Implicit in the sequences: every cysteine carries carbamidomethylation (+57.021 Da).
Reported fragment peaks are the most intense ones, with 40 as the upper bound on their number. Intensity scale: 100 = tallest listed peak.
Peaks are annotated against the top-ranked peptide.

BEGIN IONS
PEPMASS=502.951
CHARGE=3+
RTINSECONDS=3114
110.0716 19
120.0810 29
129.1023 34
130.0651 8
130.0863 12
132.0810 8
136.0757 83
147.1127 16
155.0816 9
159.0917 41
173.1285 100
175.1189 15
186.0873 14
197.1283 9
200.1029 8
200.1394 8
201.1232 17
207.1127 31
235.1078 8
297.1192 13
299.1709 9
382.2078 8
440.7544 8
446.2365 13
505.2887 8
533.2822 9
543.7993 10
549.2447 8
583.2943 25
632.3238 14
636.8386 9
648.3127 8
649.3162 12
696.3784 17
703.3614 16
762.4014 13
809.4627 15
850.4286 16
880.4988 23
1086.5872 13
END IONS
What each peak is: 147.1127 y1, 446.2365 y4, 583.2943 y5, 696.3784 y6, 809.4627 y7, 880.4988 y8, 440.7544 y8^2, 201.1232 b2, 129.1023 y1-H2O, 130.0863 y1-NH3, 200.1394 y2-H2O, 382.2078 b4-H2O, 636.8386 b12-NH3^2, 173.1285 a2, 299.1709 int ANI, 110.0716 H immonium
ID: SLQANIALIHNNAK - confident
Calculated mass: 1505.8314 Da; Intensity explained: 45%; Bond coverage: 7 of 13; Precursor neutral mass: 1505.831 Da

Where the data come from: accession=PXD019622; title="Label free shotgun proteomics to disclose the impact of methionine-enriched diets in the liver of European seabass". Biological source: Dicentrarchus labrax. Enzyme: trypsin. Instrument: Q Exactive.